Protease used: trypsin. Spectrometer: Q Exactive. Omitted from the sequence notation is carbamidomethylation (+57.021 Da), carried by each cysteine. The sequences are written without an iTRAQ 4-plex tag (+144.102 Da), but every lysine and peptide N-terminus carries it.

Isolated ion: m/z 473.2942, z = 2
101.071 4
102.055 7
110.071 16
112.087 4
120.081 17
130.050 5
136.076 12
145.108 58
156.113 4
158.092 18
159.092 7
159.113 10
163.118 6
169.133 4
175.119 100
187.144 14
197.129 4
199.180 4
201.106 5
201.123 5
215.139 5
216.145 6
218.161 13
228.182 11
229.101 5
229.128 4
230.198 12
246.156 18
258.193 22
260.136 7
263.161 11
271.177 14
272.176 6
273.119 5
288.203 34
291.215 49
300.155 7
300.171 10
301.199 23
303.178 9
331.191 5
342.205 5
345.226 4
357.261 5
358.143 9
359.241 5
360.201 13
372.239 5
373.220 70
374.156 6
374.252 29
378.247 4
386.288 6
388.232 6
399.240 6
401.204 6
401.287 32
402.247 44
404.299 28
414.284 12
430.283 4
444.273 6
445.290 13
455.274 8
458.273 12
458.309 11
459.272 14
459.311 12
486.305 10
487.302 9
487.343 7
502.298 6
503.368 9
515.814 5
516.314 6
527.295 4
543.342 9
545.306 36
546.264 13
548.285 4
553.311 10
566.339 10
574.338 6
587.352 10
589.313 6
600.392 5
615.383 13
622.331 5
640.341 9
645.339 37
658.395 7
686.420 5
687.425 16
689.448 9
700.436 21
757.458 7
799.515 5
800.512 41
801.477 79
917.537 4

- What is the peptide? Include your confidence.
  TIADIIR
Assignment confidence: very likely
Competing matches: TLADLIR [long shot]
Leucine and isoleucine cannot be told apart here.

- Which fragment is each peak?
  175.119 y1; 288.203 y2; 401.287 y3; 516.314 y4; 587.352 y5; 700.436 y6; 246.156 b1; 359.241 b2; 430.283 b3; 545.306 b4; 658.395 b5; 158.092 y1-NH3; 271.177 y2-NH3; 342.205 y6-NH3^2; 527.295 b4-H2O; 218.161 a1; 300.155 int. IAD; 112.087 immonium R-NH3; 145.108 intact tag